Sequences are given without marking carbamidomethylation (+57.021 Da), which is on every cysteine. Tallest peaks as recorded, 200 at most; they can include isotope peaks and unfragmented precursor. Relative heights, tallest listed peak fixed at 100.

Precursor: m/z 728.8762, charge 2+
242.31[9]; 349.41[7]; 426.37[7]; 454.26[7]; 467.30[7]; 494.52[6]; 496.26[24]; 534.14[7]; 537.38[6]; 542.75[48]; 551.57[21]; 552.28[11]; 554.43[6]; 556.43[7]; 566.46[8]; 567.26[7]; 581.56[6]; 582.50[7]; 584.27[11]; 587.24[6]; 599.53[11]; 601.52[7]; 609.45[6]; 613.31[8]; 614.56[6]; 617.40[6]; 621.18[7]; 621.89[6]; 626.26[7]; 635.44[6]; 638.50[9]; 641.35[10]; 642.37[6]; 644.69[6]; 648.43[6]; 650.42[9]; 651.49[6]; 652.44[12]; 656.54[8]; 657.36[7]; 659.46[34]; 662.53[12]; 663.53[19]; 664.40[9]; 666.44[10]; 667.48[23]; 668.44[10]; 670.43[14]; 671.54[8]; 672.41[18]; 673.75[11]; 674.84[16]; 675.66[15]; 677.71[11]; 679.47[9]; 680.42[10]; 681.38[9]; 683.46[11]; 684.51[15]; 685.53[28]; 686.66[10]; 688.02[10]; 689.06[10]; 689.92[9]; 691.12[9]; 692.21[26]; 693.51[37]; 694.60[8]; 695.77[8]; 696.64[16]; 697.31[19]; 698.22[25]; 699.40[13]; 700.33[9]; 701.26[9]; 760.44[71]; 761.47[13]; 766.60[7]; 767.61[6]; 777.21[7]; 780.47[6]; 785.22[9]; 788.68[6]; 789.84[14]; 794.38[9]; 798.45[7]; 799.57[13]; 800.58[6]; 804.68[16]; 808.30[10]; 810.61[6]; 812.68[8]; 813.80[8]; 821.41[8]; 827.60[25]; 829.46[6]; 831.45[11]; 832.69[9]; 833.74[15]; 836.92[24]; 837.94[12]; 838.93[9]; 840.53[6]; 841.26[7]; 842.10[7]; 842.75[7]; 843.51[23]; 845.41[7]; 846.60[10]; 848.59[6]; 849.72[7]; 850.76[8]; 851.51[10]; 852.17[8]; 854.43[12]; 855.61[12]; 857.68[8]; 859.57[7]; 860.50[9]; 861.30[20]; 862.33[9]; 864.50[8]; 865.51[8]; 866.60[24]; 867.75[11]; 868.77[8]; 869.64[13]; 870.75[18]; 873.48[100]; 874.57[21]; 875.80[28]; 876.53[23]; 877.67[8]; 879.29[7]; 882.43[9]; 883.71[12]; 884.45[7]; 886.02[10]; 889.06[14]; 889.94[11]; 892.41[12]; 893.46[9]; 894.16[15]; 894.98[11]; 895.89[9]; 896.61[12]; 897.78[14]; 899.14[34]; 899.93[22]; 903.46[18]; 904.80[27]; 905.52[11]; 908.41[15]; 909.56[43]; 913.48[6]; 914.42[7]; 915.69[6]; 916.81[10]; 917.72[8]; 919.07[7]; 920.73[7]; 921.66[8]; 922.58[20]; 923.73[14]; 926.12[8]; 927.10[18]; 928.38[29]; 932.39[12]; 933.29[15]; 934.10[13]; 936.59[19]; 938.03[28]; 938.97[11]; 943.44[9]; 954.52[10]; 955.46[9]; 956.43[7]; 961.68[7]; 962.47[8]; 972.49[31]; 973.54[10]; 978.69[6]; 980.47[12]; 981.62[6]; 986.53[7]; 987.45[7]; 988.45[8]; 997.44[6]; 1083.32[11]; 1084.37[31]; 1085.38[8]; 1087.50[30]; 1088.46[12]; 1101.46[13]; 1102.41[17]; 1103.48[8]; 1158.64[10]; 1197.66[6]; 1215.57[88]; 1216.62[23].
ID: LQGADVLTYFSSR
ID confidence: high
Lower-ranked matches: -
Theoretical neutral mass: 1455.7358 Da
Mass error: +1.4 ppm
Backbone bonds with an ion: 8 of 12
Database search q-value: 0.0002
Source protein: Protein Obscurin (Obsc, A8DYP0)
Position in protein: 3975-3987
Observed mass: 1455.738 Da
Residues whose order the peaks leave open: L1-Q2, F10-R13
Peak assignments: 873.48 -> y7, 1215.57 -> y11, 760.44 -> y6, 659.46 -> y5, 972.49 -> y8, 1087.50 -> y9, 496.26 -> y4, 1216.62 -> y11 isotope, 874.57 -> y7 isotope, 697.31 -> b7, 761.47 -> y6 isotope, 1088.46 -> y9 isotope, 584.27 -> b6, 680.42 -> b7-NH3, 641.35 -> y5-H2O, 1158.64 -> y10, 954.52 -> y8-H2O, 973.54 -> y8 isotope, 467.30 -> b5-H2O, 798.45 -> b8, 780.47 -> b8-H2O, 1197.66 -> y11-H2O

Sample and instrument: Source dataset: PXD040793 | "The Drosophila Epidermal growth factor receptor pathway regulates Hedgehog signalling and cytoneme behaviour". Organism of origin: Drosophila melanogaster. Sample conditions: material: whole larvae; genotype: act-Gal4, Gal80ts > UAS-Ihog-RFP; treatment: RFP-Trap pull-down of Ihog-RFP; time: 18 h transgene expression; extract: RFP-Trap immunoprecipitate. The proteins were cleaved with trypsin. The instrument in this experiment was LTQ Orbitrap Velos; ions were fragmented by CID. Fragment masses are of low resolution, good to about 0.5 m/z.